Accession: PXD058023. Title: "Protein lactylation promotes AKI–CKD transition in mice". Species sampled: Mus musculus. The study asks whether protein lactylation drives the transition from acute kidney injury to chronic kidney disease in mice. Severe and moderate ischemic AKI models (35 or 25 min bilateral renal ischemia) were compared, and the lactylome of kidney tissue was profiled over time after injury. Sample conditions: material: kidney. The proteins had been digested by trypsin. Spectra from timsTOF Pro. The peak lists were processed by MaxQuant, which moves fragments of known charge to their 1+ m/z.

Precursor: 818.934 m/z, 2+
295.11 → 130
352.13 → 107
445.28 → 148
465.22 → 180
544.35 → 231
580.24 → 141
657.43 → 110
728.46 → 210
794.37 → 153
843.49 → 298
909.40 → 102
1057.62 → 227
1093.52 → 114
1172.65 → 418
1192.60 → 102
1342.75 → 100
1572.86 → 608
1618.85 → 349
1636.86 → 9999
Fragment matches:
295.11  b2
352.13  b3
445.28  y4
465.22  b4
544.35  y5
580.24  b5
657.43  y6
728.46  y7
794.37  b6
843.49  y8
909.40  b7
1057.62  y9
1093.52  b9
1172.65  y10
1192.60  b10
1342.75  y12
1636.86  precursor
Candidate peptides: {"M(ox)FGIDK(hib)DAIVQAVK": "strong"}
Precursor neutral mass: 1635.853 Da
Order not fixed by the main ion series: M1-F2, Q11-K14